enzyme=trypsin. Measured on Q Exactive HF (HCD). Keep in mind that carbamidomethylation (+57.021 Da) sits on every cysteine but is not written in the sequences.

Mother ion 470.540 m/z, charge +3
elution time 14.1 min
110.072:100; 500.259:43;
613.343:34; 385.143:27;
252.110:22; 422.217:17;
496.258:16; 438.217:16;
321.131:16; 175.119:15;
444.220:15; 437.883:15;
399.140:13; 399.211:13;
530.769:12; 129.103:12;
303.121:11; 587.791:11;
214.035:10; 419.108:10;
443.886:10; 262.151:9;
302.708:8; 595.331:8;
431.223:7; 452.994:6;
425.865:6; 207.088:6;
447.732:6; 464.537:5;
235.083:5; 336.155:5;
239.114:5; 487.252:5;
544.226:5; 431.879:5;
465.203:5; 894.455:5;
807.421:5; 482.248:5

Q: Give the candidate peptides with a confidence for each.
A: HNS[Phospho]PSGHLTHSR
Estimated probability: 0.99
Also possible: none found

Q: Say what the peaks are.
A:
110.072,H immonium
500.259,y(4)+
613.343,y(5)+
252.110,b(2)+
496.258,y(9)++
438.217,prec-H3PO4+++ isotope
321.131,b(3)-H3PO4+
175.119,y(1)+
437.883,prec-H3PO4+++
399.140,b(7)++
399.211,y(3)+
530.769,y(10)-H3PO4++
587.791,y(11)-H3PO4++
419.108,b(3)+
262.151,y(2)+
595.331,y(5)-H2O+
447.732,y(8)++
464.537,prec-H2O+++
235.083,b(2)-NH3+
239.114,internal TH
487.252,y(9)-H2O++
894.455,y(8)+
807.421,y(7)+
482.248,y(4)-H2O+

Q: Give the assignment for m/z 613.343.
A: That peak, m/z 613.343, is y(5)+: the last 5 residues (LTHSR), charge 1+.